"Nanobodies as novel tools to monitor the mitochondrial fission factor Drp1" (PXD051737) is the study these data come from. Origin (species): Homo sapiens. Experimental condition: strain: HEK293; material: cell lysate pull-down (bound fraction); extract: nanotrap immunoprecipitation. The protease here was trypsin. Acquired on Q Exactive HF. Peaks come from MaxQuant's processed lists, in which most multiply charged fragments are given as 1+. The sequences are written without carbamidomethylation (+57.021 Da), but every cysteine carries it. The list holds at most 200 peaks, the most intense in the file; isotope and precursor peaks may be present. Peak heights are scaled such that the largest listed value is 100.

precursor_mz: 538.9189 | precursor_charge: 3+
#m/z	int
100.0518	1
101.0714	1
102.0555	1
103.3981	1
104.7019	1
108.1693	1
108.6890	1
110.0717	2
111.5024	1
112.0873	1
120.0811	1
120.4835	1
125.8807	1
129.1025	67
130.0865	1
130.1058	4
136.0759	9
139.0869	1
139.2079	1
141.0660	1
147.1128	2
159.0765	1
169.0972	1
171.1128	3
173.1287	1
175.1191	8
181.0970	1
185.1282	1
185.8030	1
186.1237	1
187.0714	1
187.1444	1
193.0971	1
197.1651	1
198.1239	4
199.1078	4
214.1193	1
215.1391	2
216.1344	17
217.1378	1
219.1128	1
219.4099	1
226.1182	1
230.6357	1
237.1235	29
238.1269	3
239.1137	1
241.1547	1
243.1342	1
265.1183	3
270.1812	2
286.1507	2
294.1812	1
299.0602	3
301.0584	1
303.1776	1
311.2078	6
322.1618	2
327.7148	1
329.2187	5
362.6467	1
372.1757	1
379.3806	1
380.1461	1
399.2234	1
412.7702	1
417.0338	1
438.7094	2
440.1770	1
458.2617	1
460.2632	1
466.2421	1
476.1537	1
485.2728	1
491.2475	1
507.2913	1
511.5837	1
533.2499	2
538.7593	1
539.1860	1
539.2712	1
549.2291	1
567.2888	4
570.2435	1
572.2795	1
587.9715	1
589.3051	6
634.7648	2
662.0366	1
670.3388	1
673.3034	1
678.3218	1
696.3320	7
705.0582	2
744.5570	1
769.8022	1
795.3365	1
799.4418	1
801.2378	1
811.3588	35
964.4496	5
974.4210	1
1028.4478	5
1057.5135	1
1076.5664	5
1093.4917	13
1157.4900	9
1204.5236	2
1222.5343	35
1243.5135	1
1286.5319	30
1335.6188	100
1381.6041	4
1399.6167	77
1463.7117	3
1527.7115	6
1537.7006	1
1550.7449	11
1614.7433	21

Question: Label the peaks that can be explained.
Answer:
- 102.0555: Imm-E
- 112.0873: Imm-R-NH3
- 136.0759: Imm-Y
- 175.1191: y1
- 198.1239: b2-H2O
- 199.1078: b2-NH3
- 216.1344: b2
- 217.1378: b2 isotope
- 230.6357: y3 2+
- 286.1507: y2-H2O
- 311.2078: b3-H2O
- 329.2187: b3
- 372.1757: LEE internal
- 458.2617: b4
- 460.2632: y3
- 570.2435: y8-H2O 2+
- 572.2795: y4-NH3
- 589.3051: y4
- 634.7648: y9-H2O 2+
- 670.3388: b6-CH4SO
- 964.4496: y7-CH4SO
- 1028.4478: y7
- 1093.4917: y8-CH4SO
- 1157.4900: y8
- 1222.5343: y9-CH4SO
- 1286.5319: y9
- 1335.6188: y10-CH4SO
- 1381.6041: y10-H2O
- 1399.6167: y10
- 1463.7117: y11-CH4SO
- 1527.7115: y11
- 1614.7433: p

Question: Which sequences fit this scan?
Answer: SKLEEM[Oxidation]YEERER
Posterior probability: 99%
Could also be: n/a

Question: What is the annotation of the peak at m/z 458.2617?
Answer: m/z 458.2617 is b4: the first 4 residues (SKLE), charge 1+.